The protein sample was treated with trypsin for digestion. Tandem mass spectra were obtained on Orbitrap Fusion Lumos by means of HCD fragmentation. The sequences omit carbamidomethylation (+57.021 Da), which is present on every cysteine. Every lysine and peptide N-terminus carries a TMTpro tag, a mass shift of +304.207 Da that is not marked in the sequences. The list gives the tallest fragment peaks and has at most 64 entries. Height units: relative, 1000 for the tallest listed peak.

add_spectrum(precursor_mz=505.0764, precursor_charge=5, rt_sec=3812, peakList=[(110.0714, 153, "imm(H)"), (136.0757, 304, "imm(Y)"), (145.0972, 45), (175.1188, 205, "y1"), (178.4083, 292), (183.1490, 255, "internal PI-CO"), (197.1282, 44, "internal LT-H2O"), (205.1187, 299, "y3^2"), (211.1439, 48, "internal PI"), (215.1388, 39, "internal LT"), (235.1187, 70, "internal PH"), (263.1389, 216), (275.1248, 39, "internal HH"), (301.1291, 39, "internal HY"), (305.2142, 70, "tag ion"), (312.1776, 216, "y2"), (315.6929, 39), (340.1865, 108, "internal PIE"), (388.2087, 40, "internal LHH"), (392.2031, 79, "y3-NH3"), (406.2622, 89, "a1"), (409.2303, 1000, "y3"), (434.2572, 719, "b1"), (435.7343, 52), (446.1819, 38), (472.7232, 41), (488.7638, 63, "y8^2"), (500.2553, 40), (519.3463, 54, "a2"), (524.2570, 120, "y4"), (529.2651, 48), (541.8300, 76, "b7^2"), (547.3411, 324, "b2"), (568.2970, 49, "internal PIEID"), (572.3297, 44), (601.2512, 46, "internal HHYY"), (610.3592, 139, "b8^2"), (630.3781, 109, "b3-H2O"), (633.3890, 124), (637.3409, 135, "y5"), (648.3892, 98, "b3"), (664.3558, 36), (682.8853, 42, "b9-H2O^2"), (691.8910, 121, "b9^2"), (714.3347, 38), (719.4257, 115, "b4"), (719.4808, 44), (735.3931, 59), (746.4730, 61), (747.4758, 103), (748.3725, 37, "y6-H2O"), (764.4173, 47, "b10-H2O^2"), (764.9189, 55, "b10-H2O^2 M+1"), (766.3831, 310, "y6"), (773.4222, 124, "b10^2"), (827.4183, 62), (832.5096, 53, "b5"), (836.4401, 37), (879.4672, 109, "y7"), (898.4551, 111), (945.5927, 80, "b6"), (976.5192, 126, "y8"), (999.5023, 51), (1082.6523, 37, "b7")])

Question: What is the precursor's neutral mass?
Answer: Multiplying (m/z − 1.00728) by 5 gives a neutral mass of 2520.346 Da.

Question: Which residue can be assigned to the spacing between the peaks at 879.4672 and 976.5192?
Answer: Observed 97.0520, residue mass 97.0528, matched to proline (P).

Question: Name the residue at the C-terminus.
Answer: Arginine, written R.

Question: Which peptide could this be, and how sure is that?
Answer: ELTALLHHYYPIEIDPHR (very high, 99%)